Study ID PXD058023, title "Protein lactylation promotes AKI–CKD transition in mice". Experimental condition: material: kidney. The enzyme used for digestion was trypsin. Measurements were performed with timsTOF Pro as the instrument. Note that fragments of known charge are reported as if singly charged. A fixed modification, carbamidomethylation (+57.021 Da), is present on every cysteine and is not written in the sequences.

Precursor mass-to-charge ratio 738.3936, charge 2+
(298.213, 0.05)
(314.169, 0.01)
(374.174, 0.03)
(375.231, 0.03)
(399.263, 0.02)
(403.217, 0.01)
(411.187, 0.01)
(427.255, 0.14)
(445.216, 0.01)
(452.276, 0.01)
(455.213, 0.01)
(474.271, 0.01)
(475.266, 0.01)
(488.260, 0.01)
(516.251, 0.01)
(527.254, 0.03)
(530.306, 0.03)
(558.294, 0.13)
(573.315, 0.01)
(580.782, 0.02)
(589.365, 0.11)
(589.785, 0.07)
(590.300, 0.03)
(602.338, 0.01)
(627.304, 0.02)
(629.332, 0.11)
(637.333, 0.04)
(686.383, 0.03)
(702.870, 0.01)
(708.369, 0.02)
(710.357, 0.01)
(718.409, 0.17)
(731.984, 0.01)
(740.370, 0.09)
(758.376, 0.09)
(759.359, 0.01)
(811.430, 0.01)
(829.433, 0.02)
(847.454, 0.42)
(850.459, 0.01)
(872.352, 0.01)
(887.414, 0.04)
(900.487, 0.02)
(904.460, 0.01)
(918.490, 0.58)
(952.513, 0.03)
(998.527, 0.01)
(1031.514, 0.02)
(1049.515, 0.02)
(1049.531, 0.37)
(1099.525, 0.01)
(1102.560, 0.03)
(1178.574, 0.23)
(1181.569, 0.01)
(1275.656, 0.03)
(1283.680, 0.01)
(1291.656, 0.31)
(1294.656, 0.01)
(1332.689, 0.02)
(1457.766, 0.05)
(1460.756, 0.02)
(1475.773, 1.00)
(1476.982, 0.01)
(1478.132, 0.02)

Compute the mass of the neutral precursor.
With 1.00728 as the proton mass, (m/z − 1.00728) × 2 = 1474.773 Da.

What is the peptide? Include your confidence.
ALLEMAEEK[hydroxyisobutyryl]TVR
Match probability: 90%
Next best: -

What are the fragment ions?
b3 (298.213) | int LEM (374.174) | y3 (375.231) | b4 (427.255) | b5 (558.294) | y9-H2O^2 (580.782) | y4 (589.365) | y9^2 (589.785) | b6 (629.332) | y10-H2O^2 (637.333) | y11^2 (702.870) | y5 (718.409) | b7-H2O (740.370) | b7 (758.376) | y6-H2O (829.433) | y6 (847.454) | b8 (887.414) | y7-H2O (900.487) | y7 (918.490) | y8-H2O (1031.514) | y8 (1049.531) | y9 (1178.574) | y10 (1291.656) | precursor (1475.773)

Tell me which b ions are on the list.
b3, b4, b5, b6, b7 and b8.

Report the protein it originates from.
Alpha-taxilin (Txlna, Q6PAM1), residues 442 to 453.